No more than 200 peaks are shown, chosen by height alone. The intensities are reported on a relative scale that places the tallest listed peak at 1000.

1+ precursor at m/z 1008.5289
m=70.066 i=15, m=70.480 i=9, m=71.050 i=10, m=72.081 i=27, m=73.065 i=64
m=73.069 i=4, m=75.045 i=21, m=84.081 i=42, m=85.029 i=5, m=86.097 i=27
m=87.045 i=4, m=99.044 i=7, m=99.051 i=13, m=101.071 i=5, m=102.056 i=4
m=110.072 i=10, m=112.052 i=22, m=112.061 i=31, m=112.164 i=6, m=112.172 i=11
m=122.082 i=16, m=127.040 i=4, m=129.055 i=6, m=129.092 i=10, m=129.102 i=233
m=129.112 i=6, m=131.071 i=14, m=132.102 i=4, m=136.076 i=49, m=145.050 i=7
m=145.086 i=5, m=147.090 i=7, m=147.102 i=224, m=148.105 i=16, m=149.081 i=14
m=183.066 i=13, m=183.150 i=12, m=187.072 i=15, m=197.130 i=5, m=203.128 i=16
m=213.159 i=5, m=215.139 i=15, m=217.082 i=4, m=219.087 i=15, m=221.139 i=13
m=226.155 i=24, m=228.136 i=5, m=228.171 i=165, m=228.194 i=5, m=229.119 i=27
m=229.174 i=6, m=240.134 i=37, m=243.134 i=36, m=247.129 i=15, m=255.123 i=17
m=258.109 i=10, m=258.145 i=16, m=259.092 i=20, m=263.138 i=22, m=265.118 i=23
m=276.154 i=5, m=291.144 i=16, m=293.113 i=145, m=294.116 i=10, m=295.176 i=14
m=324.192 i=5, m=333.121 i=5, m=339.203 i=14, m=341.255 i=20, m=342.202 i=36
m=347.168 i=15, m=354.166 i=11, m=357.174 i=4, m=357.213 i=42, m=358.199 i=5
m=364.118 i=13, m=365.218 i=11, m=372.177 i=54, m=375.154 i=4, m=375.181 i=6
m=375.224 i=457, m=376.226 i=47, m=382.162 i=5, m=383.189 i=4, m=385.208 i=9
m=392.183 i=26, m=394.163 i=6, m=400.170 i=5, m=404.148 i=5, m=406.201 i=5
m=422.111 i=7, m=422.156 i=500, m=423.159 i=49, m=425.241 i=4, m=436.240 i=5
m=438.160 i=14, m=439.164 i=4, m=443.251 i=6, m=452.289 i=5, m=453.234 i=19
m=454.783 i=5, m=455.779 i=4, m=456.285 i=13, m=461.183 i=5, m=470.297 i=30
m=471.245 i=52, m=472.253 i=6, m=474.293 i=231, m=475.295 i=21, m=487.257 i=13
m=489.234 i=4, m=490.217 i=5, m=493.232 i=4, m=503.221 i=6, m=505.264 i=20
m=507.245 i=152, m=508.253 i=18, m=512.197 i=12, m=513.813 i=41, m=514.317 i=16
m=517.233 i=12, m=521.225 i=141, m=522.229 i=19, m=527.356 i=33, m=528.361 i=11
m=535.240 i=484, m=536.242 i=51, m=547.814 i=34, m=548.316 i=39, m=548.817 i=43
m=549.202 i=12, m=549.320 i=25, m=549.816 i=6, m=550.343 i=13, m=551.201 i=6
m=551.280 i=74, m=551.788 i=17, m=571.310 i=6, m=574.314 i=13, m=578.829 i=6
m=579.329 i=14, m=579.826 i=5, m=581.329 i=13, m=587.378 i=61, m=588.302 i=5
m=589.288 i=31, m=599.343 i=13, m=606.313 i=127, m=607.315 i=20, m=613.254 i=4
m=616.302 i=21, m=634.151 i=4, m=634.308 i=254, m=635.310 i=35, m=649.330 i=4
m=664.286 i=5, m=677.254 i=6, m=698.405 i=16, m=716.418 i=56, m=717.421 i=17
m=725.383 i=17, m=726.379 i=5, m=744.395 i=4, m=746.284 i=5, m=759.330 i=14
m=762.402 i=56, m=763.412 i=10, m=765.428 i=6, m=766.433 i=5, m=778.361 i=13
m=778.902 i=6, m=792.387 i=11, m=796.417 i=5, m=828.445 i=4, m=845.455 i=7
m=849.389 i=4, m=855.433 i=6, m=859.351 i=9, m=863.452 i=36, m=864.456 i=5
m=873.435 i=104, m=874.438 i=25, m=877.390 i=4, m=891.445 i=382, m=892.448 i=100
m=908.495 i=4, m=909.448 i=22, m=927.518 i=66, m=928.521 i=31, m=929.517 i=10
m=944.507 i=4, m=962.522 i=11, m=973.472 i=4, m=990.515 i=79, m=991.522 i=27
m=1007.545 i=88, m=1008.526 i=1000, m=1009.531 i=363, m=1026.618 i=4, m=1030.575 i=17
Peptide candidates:
1. YEEIVKEV | secure, 99%
Modifications: none | Molecular formula: C46H73N9O16 | Calculated monoisotopic mass: 1007.5175 Da | Precursor error: +4.1 ppm | Share of listed intensity explained: 71%
Interpreted peaks:
- 72.081: V immonium
- 84.081: K-NH3 immonium
- 86.097: L/I immonium
- 102.056: E immonium
- 136.076: Y immonium
- 213.159: IV internal
- 215.139: EI-CO internal
- 228.171: VK internal
- 229.119: y2-H2O
- 229.174: VK internal isotope
- 240.134: KE-H2O internal
- 243.134: EI internal
- 247.129: y2
- 258.145: KE internal
- 259.092: EE internal
- 265.118: a2
- 293.113: b2
- 294.116: b2 isotope
- 324.192: EIV-H2O internal
- 341.255: IVK internal
- 342.202: EIV internal
- 354.166: EEI-H2O internal
- 357.213: y3-H2O
- 372.177: EEI internal
- 375.224: y3
- 376.226: y3 isotope
- 394.163: a3
- 422.156: b3
- 423.159: b3 isotope
- 456.285: y4-H2O
- 470.297: EIVK internal
- 471.245: EEIV internal
- 472.253: EEIV internal isotope
- 474.293: y4
- 475.295: y4 isotope
- 507.245: a4
- 508.253: a4 isotope
- 517.233: b4-H2O
- 535.240: b4
- 536.242: b4 isotope
- 587.378: y5
- 606.313: a5
- 607.315: a5 isotope
- 616.302: b5-H2O
- 634.308: b5
- 635.310: b5 isotope
- 698.405: y6-H2O
- 716.418: y6
- 717.421: y6 isotope
- 744.395: b6-H2O
- 762.402: b6
- 763.412: b6 isotope
- 845.455: y7
- 863.452: a7
- 864.456: a7 isotope
- 873.435: b7-H2O
- 874.438: b7-H2O isotope
- 891.445: b7
- 892.448: b7 isotope
- 990.515: precursor-H2O
- 991.522: precursor-H2O isotope
- 1008.526: precursor
- 1009.531: precursor isotope

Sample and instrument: The sample originates from Homo sapiens. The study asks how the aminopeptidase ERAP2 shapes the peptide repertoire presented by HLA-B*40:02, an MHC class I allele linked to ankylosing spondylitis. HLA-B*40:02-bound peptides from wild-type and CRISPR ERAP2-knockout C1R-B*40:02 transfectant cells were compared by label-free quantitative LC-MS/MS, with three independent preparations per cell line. Which protease was used? None; the peptides were measured undigested. For these measurements the instrument was Q Exactive and fragmentation was done by HCD.